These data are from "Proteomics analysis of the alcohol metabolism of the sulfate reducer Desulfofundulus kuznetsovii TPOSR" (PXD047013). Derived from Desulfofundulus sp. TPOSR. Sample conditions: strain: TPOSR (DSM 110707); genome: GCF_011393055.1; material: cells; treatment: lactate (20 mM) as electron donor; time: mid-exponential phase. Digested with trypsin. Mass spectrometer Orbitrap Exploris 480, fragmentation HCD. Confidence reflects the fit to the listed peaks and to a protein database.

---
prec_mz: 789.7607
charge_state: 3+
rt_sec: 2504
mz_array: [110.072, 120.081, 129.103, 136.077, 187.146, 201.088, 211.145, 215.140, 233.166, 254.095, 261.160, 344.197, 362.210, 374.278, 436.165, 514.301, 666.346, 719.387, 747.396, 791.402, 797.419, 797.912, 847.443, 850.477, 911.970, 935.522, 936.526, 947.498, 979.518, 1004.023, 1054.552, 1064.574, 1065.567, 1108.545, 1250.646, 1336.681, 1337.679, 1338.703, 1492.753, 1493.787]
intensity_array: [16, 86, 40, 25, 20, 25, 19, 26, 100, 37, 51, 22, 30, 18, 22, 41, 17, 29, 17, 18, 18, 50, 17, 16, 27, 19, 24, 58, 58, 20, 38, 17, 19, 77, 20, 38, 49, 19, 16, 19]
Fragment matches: 120.08 -> imm. F; 129.10 -> y1-H2O; 233.17 -> a2; 261.16 -> b2; 344.20 -> b3-H2O; 362.21 -> b3; 374.28 -> y3; 797.42 -> y15^2+; 935.52 -> y8; 1064.57 -> y9; 1336.68 -> y12; 1337.68 -> y12 13C; 1492.75 -> y14
Assignment: FLTLAEVTGVSGQEGD(+14.02)FEVKVK [speculative]; FLTLAEVTGVSGQEGDFE(+14.02)VKVK [speculative]
The peaks do not settle the modification site.